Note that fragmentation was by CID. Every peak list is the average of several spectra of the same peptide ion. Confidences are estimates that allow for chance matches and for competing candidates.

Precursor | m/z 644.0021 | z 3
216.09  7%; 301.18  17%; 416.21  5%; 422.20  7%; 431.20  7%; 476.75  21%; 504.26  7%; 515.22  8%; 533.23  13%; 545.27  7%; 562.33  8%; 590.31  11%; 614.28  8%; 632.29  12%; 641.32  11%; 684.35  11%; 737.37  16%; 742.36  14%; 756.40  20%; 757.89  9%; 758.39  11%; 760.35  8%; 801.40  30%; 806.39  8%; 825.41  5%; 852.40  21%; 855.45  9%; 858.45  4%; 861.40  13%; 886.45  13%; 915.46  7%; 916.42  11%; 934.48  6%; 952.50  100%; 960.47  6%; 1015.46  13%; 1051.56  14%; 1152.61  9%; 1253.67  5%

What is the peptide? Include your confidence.
TGGISFNTTVPLTHIDEK
Estimated confidence: near certain

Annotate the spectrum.
* 216.09 = b3
* 416.21 = b5
* 476.75 = y8^2
* 504.26 = y4
* 545.27 = b6-H2O
* 562.33 = internal PLTHI
* 641.32 = y5
* 684.35 = y12^2
* 742.36 = y6
* 757.89 = y13^2
* 758.39 = y13^2 iso1
* 760.35 = b8-H2O
* 801.40 = y14^2
* 855.45 = y7
* 861.40 = b9-H2O
* 886.45 = y16^2
* 934.48 = y8-H2O
* 952.50 = y8
* 960.47 = b10-H2O
* 1051.56 = y9
* 1152.61 = y10
* 1253.67 = y11

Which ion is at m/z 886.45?
Ion: y16^2. m/z: 886.45. Corresponds to the last 16 residues (GISFNTTVPLTHIDEK), charge 2+.

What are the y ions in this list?
y4, y5, y6, y7, y8, y9, y10, y11, y12, y13, y14 and y16.